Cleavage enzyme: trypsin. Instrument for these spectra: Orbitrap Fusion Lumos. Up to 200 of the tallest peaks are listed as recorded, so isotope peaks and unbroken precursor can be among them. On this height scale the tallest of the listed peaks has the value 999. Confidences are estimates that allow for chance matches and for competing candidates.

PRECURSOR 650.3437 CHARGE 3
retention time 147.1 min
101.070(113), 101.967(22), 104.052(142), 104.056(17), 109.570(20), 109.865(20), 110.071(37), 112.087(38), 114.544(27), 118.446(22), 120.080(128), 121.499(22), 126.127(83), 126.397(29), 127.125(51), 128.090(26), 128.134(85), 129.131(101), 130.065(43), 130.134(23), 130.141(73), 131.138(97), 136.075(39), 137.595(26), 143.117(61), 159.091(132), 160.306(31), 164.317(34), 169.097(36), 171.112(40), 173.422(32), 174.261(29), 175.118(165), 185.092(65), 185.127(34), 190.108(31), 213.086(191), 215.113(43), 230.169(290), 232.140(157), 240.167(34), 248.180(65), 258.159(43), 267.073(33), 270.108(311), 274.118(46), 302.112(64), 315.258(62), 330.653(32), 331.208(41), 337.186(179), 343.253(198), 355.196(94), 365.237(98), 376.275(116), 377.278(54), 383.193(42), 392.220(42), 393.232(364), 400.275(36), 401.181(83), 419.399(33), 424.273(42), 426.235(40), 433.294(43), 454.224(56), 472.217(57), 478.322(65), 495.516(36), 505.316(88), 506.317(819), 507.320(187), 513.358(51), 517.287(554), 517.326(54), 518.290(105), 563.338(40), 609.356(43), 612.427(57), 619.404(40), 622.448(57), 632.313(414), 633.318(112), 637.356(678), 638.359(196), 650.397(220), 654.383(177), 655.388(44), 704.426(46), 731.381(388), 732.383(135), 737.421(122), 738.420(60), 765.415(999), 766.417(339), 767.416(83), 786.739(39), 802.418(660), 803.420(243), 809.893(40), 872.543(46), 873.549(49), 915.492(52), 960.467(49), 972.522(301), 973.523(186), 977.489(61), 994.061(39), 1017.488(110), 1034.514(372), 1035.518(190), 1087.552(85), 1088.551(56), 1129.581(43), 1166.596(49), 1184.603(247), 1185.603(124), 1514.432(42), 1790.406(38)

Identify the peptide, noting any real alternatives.
[TMT6plex]-YIMQPDGLAVDWVGR
Confidence: 99%
Also possible: none

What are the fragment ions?
- 175.12: y1
- 232.14: y2
- 331.21: y3
- 517.29: y4
- 632.31: y5
- 731.38: y6
- 802.42: y7
- 972.52: y9
- 1087.55: y10
- 1184.60: y11
- 393.23: b1
- 506.32: b2
- 637.36: b3
- 765.42: b4
- 977.49: b6
- 1034.51: b7
- 215.11: y2-17
- 1166.60: y11-18
- 960.47: b6-17
- 1017.49: b7-17
- 1129.58: b8-18
- 365.24: a1
- 478.32: a2
- 609.36: a3
- 737.42: a4
- 143.12: GL-28 internal
- 171.11: GL internal
- 185.09: PD-28 internal
- 185.13: LA internal
- 213.09: PD internal
- 270.11: PDG internal
- 274.12: DW-28 internal
- 302.11: DW internal
- 383.19: PDGL internal
- 401.18: VDW internal
- 472.22: AVDW internal
- 101.07: imm Q
- 104.05: imm M
- 112.09: imm R-17
- 136.08: imm Y
- 159.09: imm W
- 230.17: intact tag
- 126.13: reporter ion
- 127.13: reporter ion
- 128.13: reporter ion
- 129.13: reporter ion
- 130.13: reporter ion
- 130.14: reporter ion
- 131.14: reporter ion
- 507.32: b2 iso1
- 518.29: y4 iso1
- 633.32: y5 iso1
- 638.36: b3 iso1
- 732.38: y6 iso1
- 738.42: a4 iso1
- 766.42: b4 iso1
- 767.42: b4 iso2
- 803.42: y7 iso1
- 973.52: y9 iso1
- 1035.52: b7 iso1
- 1088.55: y10 iso1
- 1185.60: y11 iso1

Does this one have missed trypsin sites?
None.

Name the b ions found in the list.
b1, b2, b3, b4, b6 and b7.